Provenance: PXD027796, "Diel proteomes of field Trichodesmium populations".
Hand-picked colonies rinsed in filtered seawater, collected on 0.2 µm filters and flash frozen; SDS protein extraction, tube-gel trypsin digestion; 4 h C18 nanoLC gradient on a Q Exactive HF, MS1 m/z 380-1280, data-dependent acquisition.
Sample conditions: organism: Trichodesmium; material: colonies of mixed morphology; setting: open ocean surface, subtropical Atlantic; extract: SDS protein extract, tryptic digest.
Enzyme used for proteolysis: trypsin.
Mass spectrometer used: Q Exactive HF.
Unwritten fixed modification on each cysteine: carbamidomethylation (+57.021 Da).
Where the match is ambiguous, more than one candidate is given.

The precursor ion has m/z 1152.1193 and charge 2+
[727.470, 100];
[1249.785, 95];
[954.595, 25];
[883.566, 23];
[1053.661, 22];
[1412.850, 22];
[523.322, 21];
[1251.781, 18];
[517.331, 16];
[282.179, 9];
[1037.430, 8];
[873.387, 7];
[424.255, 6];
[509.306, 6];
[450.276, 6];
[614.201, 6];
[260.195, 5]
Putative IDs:
- IFSEGNNEYPVVAGVPIASVLK | highly likely
Mods: none; Calculated mass: 2302.2209 Da; Mass error: +1.4 ppm; Matched intensity: 89%
Fragment assignments:
260.195,y2
282.179,int PIA
424.255,int PVVAG
517.331,y5
523.322,int PVVAGV
727.470,y7
883.566,y9
954.595,y10
1037.430,b9-NH3
1053.661,y11
1249.785,y13
1412.850,y14